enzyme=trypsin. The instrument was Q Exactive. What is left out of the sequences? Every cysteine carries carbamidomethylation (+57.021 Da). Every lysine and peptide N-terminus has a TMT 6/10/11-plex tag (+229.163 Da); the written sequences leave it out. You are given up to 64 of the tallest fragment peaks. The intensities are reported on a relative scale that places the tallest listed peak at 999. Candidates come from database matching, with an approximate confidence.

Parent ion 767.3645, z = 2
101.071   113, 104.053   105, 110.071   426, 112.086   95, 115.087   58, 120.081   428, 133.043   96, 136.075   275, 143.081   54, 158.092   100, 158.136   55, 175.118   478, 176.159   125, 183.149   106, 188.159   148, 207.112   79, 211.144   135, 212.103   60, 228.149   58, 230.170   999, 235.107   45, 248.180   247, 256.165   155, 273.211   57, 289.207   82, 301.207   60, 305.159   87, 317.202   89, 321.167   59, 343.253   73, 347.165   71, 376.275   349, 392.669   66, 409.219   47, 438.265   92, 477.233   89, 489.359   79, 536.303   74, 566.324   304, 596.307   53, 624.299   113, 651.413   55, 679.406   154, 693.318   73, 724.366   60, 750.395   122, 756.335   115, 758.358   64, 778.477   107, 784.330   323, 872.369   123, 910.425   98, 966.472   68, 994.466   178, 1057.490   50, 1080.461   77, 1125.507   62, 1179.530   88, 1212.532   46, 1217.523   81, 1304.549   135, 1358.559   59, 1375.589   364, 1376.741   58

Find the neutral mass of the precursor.
1532.714 Da [(m/z − 1.00728) × 2].

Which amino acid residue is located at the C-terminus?
Arginine, written R.

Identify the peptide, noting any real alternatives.
SCFCPLMSFR
Chance of being right: 99%

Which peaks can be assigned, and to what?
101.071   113 ?, 104.053   105 imm. M, 110.071   426 ?, 112.086   95 imm. R-NH3, 115.087   58 ?, 120.081   428 imm. F, 133.043   96 imm. C(cam), 136.075   275 ?, 143.081   54 ?, 158.092   100 y1-NH3+, 158.136   55 ?, 175.118   478 y1+, 176.159   125 ?, 183.149   106 ?, 188.159   148 ?, 207.112   79 ?, 211.144   135 ?, 212.103   60 ?, 228.149   58 ?, 230.170   999 cleaved tag, 235.107   45 ?, 248.180   247 ?, 256.165   155 ?, 273.211   57 ?, 289.207   82 a1+, 301.207   60 ?, 305.159   87 y2-NH3+, 317.202   89 b1+, 321.167   59 ?, 343.253   73 ?, 347.165   71 ?, 376.275   349 ?, 392.669   66 ?, 409.219   47 y3+, 438.265   92 ?, 477.233   89 b2+, 489.359   79 ?, 536.303   74 ?, 566.324   304 ?, 596.307   53 a3+, 624.299   113 b3+, 651.413   55 ?, 679.406   154 ?, 693.318   73 ?, 724.366   60 ?, 750.395   122 y6+, 756.335   115 a4+, 758.358   64 precursor-H2O++, 778.477   107 ?, 784.330   323 b4+, 872.369   123 ?, 910.425   98 y7+, 966.472   68 a6+, 994.466   178 b6+, 1057.490   50 y8+, 1080.461   77 ?, 1125.507   62 b7+, 1179.530   88 ?, 1212.532   46 b8+, 1217.523   81 y9+, 1304.549   135 ?, 1358.559   59 ?, 1375.589   364 ?, 1376.741   58 ?

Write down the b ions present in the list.
b1, b2, b3, b4, b6, b7 and b8.

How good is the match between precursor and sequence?
Using the theoretical m/z of 767.3643, one obtains an error of +0.2 ppm.

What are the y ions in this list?
y1, y3, y6, y7, y8 and y9.